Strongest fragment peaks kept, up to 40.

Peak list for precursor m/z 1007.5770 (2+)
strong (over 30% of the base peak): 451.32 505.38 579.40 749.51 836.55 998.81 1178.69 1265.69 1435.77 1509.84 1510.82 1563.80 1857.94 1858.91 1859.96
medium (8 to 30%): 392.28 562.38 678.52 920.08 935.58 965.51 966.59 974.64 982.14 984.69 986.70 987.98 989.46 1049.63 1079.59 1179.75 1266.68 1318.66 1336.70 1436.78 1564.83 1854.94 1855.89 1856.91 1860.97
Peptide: (tmtpro)-SLPFSENVSAVQK(tmtpro)
Reliability: confident, 99%
Modified residues: a TMTpro tag on the N-terminus and a TMTpro tag on K13 | Calculated mass: 2013.1392 Da | Explained intensity: 72% | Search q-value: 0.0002 | Protein match: Serine/threonine-protein kinase N2 (PKN2, Q16513) | Location: 21-33 | Order not shown by the fragments: P3-F4, V8-A10
Fragment matches: y1 451.32, y2 579.40, y3 678.52, y6 935.58, y7 1049.63, y8 1178.69, y9 1265.69, y11 1509.84, b1 392.28, b2 505.38, b6 965.51, b7 1079.59, b10 1336.70, b11 1435.77, b12 1563.80, y2-17 562.38, b10-18 1318.66, y4 or b4 749.51, y5 or b5 836.55, precursor-18^2 998.81, b6+i 966.59, y8+i 1179.75, y9+i 1266.68, b11+i 1436.78, y11+i 1510.82, b12+i 1564.83

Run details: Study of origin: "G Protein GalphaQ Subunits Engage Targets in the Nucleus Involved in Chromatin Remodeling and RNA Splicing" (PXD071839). The sample is from Homo sapiens. Conditions of this sample: strain: HEK293A; material: cells; extract: streptavidin pulldown of biotinylated proteins; multiplexed conditions: Galphaq(Q209L)-TurboID, Galphaq(wild type)-TurboID, TurboID-CaaX control. The protein sample was treated with trypsin for digestion. Measured on Orbitrap Fusion (CID). Fragment tolerance: 0.5 m/z.